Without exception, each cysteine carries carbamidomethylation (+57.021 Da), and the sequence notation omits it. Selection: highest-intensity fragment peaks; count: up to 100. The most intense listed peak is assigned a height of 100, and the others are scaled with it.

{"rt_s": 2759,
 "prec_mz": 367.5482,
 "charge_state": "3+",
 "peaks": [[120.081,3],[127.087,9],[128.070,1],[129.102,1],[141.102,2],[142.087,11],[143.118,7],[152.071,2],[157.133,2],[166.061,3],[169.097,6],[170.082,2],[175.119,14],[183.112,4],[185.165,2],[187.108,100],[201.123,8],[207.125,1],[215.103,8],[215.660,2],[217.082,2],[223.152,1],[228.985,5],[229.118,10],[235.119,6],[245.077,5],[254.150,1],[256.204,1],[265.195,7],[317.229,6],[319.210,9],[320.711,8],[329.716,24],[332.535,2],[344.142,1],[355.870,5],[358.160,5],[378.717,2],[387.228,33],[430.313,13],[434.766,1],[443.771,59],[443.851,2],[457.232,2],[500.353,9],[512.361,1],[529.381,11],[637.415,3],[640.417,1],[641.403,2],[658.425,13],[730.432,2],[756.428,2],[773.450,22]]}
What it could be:
1. DLVDEIIKR 98%
Modified residues: none
Elemental formula: C48H85N13O16
Error: -0.9 ppm
Explained intensity: 36%
Cleavages seen: 5 of 8
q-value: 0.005
Ions assigned: y6^2 387.228; y5^2 329.716; y6 773.450; y1 175.119; y5 658.425; y4 529.381; b2 229.118; y5-H2O^2 320.711; a2 201.123; y4^2 265.195; DEI internal 358.160; y6-NH3 756.428; y6-NH3^2 378.717; y5-NH3 641.403; LVDE internal 457.232; VDE internal 344.142; y4-NH3 512.361; y5-H2O 640.417

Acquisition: Experimental condition: organism: Metallosphaera javensis and Candidatus Micrarchaeota ARM-1; material: whole cells; treatment: co-culture with symbiont ARM-1. The protease used was trypsin. Acquisition details: instrument Orbitrap Exploris 480, fragmentation HCD.